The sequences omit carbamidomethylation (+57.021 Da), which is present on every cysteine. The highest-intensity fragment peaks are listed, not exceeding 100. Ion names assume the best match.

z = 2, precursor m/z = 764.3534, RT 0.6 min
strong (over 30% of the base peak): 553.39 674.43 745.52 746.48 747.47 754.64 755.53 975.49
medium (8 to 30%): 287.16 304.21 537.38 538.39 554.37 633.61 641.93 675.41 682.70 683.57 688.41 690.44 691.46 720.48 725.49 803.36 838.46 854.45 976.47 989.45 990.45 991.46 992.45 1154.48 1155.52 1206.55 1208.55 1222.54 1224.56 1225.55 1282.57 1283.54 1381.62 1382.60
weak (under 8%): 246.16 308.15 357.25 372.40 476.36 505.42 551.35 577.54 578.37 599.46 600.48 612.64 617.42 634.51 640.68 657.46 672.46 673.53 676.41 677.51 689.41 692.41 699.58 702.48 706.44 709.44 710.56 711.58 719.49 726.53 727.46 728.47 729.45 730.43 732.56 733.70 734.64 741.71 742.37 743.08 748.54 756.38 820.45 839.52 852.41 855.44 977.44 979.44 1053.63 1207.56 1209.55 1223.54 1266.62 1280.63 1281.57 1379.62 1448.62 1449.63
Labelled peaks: no assignments
Leading candidate: unidentified

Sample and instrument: Peptides were produced with trypsin as the protease. Acquisition instrument: LTQ Orbitrap Velos. MS2 resolution: low (0.5 m/z tolerance).